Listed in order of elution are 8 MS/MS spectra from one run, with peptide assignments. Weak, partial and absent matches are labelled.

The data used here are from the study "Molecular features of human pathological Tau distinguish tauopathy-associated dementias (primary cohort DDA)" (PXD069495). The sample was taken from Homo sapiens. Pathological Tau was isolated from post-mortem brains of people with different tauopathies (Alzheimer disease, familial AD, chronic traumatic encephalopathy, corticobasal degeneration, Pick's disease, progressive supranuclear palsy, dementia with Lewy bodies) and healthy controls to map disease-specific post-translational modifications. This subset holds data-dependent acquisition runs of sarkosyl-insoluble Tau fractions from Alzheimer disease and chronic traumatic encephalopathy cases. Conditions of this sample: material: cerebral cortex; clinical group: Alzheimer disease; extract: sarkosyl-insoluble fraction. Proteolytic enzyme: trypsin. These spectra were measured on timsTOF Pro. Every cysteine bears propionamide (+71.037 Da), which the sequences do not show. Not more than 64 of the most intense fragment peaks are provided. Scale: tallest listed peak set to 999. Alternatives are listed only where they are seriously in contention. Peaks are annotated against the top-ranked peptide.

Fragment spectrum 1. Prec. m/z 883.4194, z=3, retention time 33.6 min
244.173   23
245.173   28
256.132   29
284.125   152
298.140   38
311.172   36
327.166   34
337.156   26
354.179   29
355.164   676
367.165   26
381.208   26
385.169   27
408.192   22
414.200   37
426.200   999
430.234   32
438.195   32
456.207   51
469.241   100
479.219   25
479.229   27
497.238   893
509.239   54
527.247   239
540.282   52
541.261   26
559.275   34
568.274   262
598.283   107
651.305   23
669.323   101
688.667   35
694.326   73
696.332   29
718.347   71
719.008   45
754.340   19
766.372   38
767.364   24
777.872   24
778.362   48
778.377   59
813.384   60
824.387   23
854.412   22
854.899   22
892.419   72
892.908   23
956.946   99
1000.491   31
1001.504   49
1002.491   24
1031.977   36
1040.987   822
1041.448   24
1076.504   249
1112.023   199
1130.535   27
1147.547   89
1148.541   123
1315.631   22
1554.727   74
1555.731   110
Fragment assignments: -
Top candidate: none found

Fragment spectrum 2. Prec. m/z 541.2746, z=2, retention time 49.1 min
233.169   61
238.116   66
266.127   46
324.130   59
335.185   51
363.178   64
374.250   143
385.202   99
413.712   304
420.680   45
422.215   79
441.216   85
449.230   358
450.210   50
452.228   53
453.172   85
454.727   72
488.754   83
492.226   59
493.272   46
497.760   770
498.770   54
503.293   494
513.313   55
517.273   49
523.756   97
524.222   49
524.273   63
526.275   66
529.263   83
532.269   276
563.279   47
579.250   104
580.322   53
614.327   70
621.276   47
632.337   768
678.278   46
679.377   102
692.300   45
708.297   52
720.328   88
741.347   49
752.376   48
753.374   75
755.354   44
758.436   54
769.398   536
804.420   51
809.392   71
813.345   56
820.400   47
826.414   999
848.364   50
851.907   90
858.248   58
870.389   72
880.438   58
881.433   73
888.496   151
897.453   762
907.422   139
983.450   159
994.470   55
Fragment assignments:
374.250  y(3)
503.293  y(4)
632.337  y(5)
769.398  y(6)
385.202  y(6)++
826.414  y(7)
413.712  y(7)++
897.453  y(8)
449.230  y(8)++
497.760  y(9)++
450.210  b(5)
579.250  b(6)
708.297  b(7)
907.422  b(9)
614.327  y(5)-H2O
752.376  y(6)-NH3
809.392  y(7)-NH3
880.438  y(8)-NH3
488.754  y(9)-H2O++
238.116  b(3)-H2O
422.215  a(5)
532.269  p-H2O++
266.127  internal AGH
324.130  internal GHE
363.178  internal PAGH
453.172  internal GHEE
Top candidate: SPAGHEEAKR, probability 99%
Precursor error: +3.2 ppm | Cleavages seen: 8 of 9 | Order not fixed by the main ion series: A8-K9

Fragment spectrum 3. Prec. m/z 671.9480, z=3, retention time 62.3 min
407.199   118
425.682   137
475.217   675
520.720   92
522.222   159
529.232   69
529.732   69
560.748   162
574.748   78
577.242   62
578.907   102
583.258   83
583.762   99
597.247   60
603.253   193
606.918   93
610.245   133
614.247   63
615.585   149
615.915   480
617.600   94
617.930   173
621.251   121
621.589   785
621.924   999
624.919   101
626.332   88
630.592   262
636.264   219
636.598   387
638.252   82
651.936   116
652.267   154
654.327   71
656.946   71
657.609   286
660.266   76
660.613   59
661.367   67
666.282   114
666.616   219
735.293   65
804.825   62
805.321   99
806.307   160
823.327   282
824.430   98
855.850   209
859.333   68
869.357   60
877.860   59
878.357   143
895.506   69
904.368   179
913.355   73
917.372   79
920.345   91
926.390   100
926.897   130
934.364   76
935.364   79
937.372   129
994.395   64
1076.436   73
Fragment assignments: -
Top candidate: not identified

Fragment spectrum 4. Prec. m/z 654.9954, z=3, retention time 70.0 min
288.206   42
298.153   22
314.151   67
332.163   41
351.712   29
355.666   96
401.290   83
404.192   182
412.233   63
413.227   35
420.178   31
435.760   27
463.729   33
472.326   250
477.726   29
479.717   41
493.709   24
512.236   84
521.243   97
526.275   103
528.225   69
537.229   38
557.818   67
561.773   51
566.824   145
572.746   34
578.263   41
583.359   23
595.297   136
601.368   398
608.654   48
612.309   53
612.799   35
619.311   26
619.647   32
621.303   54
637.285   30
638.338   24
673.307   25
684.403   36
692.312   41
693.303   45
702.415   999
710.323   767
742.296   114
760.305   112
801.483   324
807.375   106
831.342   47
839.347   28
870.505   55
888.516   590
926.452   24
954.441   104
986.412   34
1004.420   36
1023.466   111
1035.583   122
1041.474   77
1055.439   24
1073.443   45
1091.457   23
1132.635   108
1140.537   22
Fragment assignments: -
Top candidate: none found

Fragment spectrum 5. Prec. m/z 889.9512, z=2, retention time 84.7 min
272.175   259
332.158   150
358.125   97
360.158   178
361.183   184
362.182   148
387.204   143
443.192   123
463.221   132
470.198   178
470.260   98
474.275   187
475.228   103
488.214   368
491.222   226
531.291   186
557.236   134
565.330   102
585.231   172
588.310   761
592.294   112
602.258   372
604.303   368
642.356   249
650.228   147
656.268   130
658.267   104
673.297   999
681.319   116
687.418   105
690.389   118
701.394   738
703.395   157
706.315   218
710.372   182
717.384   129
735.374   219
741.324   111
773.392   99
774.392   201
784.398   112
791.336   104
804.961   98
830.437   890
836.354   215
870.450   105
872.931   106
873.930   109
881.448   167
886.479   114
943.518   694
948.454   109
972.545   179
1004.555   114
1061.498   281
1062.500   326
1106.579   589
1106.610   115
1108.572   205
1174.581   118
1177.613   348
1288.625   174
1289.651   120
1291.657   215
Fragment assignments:
361.183  y(3)
474.275  y(4)
531.291  y(5)
588.310  y(6)
701.394  y(7)
830.437  y(8)
943.518  y(9)
1106.579  y(10)
1177.613  y(11)
1291.657  y(12)
710.372  y(13)++
360.158  b(3)
488.214  b(4)
602.258  b(5)
673.297  b(6)
836.354  b(7)
470.198  b(4)-H2O
585.231  b(5)-NH3
656.268  b(6)-NH3
332.158  a(3)
Top candidate: [Delta:H(2)C(2)]-DAFQNAYLELGGLGER, probability 85%
Precursor error: +13.7 ppm | Cleavages seen: 11 of 15 | Order not fixed by the main ion series: D1-F3, G14-R16

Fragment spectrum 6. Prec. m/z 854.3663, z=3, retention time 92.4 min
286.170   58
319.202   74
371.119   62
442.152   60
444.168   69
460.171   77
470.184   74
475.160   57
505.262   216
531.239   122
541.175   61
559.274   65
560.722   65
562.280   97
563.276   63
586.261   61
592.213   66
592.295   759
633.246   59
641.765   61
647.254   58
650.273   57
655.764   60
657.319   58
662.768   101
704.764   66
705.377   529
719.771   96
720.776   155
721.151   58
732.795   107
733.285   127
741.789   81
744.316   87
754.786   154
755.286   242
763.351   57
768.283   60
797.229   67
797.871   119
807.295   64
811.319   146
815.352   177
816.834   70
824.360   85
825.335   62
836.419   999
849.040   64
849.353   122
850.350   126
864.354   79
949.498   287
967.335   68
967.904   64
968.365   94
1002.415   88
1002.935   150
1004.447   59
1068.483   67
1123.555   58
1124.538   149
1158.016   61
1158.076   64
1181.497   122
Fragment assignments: -
Top candidate: no peptide assigned

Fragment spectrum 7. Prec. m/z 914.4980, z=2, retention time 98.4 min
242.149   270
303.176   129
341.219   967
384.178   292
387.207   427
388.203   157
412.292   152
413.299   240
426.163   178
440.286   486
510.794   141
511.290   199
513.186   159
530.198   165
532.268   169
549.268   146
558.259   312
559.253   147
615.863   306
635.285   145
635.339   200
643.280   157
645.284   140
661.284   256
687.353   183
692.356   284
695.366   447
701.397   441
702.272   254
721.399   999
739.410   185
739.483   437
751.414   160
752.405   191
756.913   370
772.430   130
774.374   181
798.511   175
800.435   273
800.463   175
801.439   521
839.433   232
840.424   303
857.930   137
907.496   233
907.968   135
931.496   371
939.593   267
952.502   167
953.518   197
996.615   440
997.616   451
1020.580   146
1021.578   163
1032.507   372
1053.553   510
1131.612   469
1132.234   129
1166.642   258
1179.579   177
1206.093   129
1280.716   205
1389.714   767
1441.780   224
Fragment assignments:
303.176  y(3)
701.397  y(7)
800.463  y(8)
931.496  y(9)
1131.612  y(11)
1441.780  y(14)
721.399  y(14)++
756.913  y(15)++
387.207  b(4)
341.219  internal LVGA
511.290  internal PNVTV
Top candidate: MAIAPNVTVMVGELVGAR, probability 90%
Precursor error: +3.7 ppm | Cleavages seen: 7 of 17 | Order not fixed by the main ion series: M1-I3, P5-V7, T8-V9, G12-V15, G16-R18

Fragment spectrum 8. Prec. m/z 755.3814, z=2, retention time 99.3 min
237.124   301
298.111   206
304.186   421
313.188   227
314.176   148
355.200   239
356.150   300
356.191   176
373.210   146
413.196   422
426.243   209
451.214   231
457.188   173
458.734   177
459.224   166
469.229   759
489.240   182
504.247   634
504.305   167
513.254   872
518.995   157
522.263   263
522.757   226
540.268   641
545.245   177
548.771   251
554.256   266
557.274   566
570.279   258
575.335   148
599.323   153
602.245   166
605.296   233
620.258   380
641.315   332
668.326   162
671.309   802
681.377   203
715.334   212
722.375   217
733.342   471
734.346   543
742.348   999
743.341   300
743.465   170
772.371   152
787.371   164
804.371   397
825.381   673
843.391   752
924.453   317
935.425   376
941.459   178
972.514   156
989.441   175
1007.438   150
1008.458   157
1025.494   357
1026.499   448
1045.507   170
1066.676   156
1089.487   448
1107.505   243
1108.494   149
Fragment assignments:
304.186  y(3)
504.305  y(5)
575.335  y(6)
620.258  b(5)
733.342  b(6)
804.371  b(7)
935.425  b(8)
1107.505  b(10)
602.245  b(5)-H2O
715.334  b(6)-H2O
1089.487  b(10)-H2O
237.124  a(2)
Top candidate: YTPEEIAMATVTAL, probability 99%
Precursor error: +3.3 ppm | Cleavages seen: 7 of 13 | Order not fixed by the main ion series: Y1-E5, T12-L14